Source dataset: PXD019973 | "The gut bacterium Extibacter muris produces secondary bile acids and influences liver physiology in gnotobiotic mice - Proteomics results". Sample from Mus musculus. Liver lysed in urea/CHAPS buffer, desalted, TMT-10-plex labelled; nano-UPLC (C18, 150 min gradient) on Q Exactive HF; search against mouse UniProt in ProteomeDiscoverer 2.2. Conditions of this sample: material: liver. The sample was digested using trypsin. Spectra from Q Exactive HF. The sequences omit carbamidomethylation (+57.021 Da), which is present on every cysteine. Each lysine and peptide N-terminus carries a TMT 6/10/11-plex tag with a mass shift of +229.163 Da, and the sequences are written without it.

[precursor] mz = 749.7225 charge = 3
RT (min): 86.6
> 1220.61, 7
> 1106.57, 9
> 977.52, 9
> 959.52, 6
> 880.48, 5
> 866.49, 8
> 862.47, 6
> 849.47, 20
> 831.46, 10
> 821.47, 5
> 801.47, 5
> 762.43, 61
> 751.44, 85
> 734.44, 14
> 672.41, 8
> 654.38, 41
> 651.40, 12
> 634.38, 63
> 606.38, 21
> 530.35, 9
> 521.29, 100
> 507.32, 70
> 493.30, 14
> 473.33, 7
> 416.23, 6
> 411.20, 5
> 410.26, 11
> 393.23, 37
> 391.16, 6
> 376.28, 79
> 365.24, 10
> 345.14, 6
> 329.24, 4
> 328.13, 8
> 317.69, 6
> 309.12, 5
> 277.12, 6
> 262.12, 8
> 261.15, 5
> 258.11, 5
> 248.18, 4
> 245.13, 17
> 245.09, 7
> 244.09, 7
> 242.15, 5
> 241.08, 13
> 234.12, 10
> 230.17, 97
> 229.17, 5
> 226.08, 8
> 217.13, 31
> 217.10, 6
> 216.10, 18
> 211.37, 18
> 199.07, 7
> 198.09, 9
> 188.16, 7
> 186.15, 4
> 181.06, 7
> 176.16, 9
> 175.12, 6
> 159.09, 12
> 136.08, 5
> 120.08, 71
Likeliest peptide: YQLQSQENFEPFMK (0.99)
Elemental formula: C97[13C]8H157N21[15N]2O29S
Error: +0.4 ppm
Cleavages seen: 13 of 13
Protein's organism: Mus musculus
Peak identities:
imm. F 120.08
imm. Y 136.08
internal-QS-H2O 198.09
internal-QS 216.10
internal-PF-CO 217.13
internal-EN-H2O 226.08
cleaved tag 230.17
internal-NF-CO 234.12
internal-QL 242.15
internal-EN 244.09
internal-PF 245.13
internal-QE 258.11
internal-NF 262.12
internal-FE 277.12
internal-SQE 345.14
a1 365.24
y1 376.28
internal-ENF 391.16
b1 393.23
a2 493.30
y2 507.32
b2 521.29
a3 606.38
b3 634.38
y3 654.38
a4 734.44
y4 751.44
b4 762.43
a5 821.47
b5-H2O 831.46
b5 849.47
y5-H2O 862.47
y5 880.48
b6-H2O 959.52
b6 977.52
b7 1106.57
b8 1220.61